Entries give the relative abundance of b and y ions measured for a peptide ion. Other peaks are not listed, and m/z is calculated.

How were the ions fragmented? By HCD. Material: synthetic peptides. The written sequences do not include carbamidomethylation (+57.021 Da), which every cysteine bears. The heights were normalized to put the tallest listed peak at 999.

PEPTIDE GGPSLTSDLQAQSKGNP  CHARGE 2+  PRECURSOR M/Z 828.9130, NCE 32
116.0706 615 y1
212.1030 346 b3
230.1135 192 y2
287.1350 128 y3
299.1350 551 b4
412.2191 461 b5
415.2299 551 y4
502.2620 858 y5
513.2667 282 b6
600.2988 115 b7
630.3206 307 y6
701.3577 628 y7
714.3599 615 b15 2+
715.3257 218 b8
771.3813 218 b16 2+
771.8915 192 y15 2+
828.4098 397 b9
829.4163 474 y8
942.5003 384 y9
956.4683 102 b10
1027.5055 102 b11
1057.5272 205 y10
1144.5593 679 y11
1155.5641 102 b12
1245.6069 999 y12
1358.6910 179 y13
1427.7125 154 b15
1445.7230 115 y14
1542.7759 64 y15

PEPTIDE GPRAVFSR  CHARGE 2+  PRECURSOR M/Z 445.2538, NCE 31
155.0815 110 b2
175.1190 589 y1
262.1510 110 y2
311.1826 160 b3
358.1979 20 b7 2+
368.2166 60 y6 2+
382.2197 50 b4
409.2194 320 y3
416.7430 100 y7 2+
481.2881 290 b5
508.2878 340 y4
579.3250 999 y5
628.3566 420 b6
715.3886 300 b7

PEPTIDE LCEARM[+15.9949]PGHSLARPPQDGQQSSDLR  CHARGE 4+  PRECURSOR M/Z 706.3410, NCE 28
274.1220 166 b2
288.2030 999 y2
534.7393 250 b9 2+
577.2940 83 y5
631.3171 83 y17 3+
644.9771 166 b17 3+
749.3566 166 b20 3+
778.3673 166 b21 3+
807.3998 83 y22 3+
834.4266 250 y15 2+
845.7203 583 b23 3+
850.4139 250 y23 3+
877.9426 749 y16 2+
890.4326 250 y8
903.7575 166 y24 3+
946.4721 166 y17 2+

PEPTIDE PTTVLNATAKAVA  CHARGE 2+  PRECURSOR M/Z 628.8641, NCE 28
189.1234 150 y2
199.1077 340 b2
300.1554 240 b3
388.2554 190 y4
399.2238 320 b4
459.2926 50 y5
499.2875 60 b10 2+
512.3079 180 b5
534.8060 999 b11 2+
560.3402 50 y6
584.3402 290 b12 2+
626.3508 40 b6
631.3774 120 y7
697.3879 60 b7
745.4203 260 y8
798.4356 30 b8
858.5043 350 y9
869.4727 140 b9
957.5728 60 y10
997.5677 40 b10
1058.6205 220 y11
1068.6047 180 b11
1159.6681 60 y12

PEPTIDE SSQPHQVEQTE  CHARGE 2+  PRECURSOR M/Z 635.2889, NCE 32
148.0604 559 y1
175.0713 130 b2
249.1081 999 y2
303.1299 40 b3
377.1667 80 y3
382.6879 40 b7 2+
447.2092 90 b8 2+
511.2385 60 b9 2+
537.2416 180 b5
561.7623 70 b10 2+
665.3002 420 b6
764.3686 460 b7
870.3952 40 y7
893.4112 769 b8
967.4479 270 y8
1021.4697 430 b9
1122.5175 40 b10

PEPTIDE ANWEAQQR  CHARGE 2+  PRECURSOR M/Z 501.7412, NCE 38
175.1190 180 y1
186.0873 210 b2
303.1775 110 y2
372.1666 40 b3
431.2361 170 y3
502.2732 999 y4
631.3158 789 y5
817.3951 519 y6
931.4380 10 y7

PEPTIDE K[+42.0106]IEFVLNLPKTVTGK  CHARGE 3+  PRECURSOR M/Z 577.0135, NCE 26
147.1128 10 y1
204.1343 20 y2
284.1969 140 b2
305.1819 30 y3
365.7265 50 y7 2+
413.2395 60 b3
422.2686 10 y8 2+
479.2900 20 y9 2+
505.2980 20 y5
535.8320 80 y10 2+
560.3079 20 b4
585.3663 100 y11 2+
658.9005 200 y12 2+
723.4218 999 y13 2+
730.4457 200 y7
772.4603 20 b6
779.9638 140 y14 2+
843.5298 30 y8
886.5033 30 b7
957.5728 70 y9
1070.6569 50 y10
1169.7252 10 y11

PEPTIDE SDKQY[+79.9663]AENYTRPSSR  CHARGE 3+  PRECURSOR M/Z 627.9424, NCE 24
175.1190 34 y1
331.1612 172 b3
446.2358 69 y4
459.2198 103 b4
490.7491 517 y8 2+
590.7889 413 y10 2+
702.2495 34 b5
712.3037 723 y11 2+
718.7957 69 b11 2+
767.3221 69 b12 2+
776.3330 999 y12 2+
840.3805 69 y13 2+
902.3292 69 b7

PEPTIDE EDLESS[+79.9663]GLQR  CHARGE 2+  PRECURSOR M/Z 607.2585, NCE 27
175.1190 949 y1
245.0768 999 b2
303.1775 360 y2
358.1609 430 b3
473.2831 350 y4
485.2237 430 y8 2+
727.3134 649 y6
856.3560 420 y7

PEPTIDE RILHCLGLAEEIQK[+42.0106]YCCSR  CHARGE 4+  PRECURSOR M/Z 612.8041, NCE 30
175.1190 50 y1
262.1510 50 y2
291.6098 30 y4 2+
340.6867 60 b5 2+
373.1414 60 y5 2+
383.2765 40 b3
397.2287 30 b6 2+
422.1816 120 y3
425.7394 170 b7 2+
458.1942 60 y6 2+
482.2815 170 b8 2+
517.8000 250 b9 2+
520.3354 80 b4
522.2235 30 y7 2+
568.6469 60 b14 3+
582.2123 400 y4
582.3214 440 b10 2+
646.8427 999 b11 2+
680.3661 50 b5
703.3846 140 b12 2+
745.2756 589 y5
767.4139 170 b13 2+
793.4501 60 b6
850.4716 30 b7
852.4667 60 b14 2+
915.3812 380 y6
963.5557 60 b8
1034.5928 40 b9
1043.4397 170 y7
1163.6354 30 b10
1292.6780 50 b11
1405.7621 10 b12

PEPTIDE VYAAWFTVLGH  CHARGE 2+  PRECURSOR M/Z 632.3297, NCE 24
156.0768 70 y1
213.0982 170 y2
263.1390 999 b2
326.1823 180 y3
334.1761 769 b3
405.2133 370 b4
425.2507 110 y4
430.2267 80 y7 2+
465.7452 20 y8 2+
501.2638 50 y9 2+
526.2984 290 y5
582.7955 120 y10 2+
591.2925 170 b5
673.3668 649 y6
738.3610 50 b6
839.4086 20 b7
859.4461 659 y7
930.4832 480 y8
938.4771 10 b8
1001.5203 989 y9
1164.5836 90 y10